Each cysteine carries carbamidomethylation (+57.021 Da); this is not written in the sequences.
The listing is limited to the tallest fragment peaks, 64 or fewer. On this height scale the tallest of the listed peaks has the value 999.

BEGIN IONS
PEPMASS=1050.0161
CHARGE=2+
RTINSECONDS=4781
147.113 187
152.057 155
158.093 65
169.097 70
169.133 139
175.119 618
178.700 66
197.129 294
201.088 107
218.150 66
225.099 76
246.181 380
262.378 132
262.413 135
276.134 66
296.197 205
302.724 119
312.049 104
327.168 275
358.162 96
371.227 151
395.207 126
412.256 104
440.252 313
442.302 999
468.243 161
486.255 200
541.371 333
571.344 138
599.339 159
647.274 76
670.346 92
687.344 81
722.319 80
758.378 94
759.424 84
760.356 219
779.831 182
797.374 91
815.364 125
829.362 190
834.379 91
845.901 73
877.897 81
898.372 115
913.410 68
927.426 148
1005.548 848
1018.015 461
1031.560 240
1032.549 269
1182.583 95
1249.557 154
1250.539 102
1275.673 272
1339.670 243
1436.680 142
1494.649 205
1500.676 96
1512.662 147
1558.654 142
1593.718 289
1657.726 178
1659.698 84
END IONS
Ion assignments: y1 +K = 147.113, y2 +V = 246.181, y4 +PV = 442.302, y5 +V = 541.371, y13 = 1500.676, b3 +KLE = 371.227, b4 +D = 486.255, b5 +I = 599.339, b12^2 = 722.319, b13 +D = 1558.654, b13^2 = 779.831, b14 +V = 1657.726, b14^2 = 829.362, b15^2 +P = 877.897, b16^2 +V = 927.426, y13-CH4SO = 1436.680, b4-H2O = 468.243, b13-CH4SO = 1494.649, b14-CH4SO = 1593.718, a5 = 571.344, prec-CH4SO^2 = 1018.015, internal VPV = 296.197, internal LED = 358.162
Suggested sequence: KLEDICPSTHN(+0.98)M(+15.99)DVPVVK, toss-up / KLEDICP(+15.99)STHN(+0.98)MDVPVVK, long shot
These differ only in where the modification sits.

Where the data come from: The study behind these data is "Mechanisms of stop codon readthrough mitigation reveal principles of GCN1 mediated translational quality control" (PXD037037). The study's record names Caenorhabditis elegans and Homo sapiens. Cleavage enzyme: trypsin. Peptides were fragmented with HCD and the spectra were recorded on Q Exactive HF.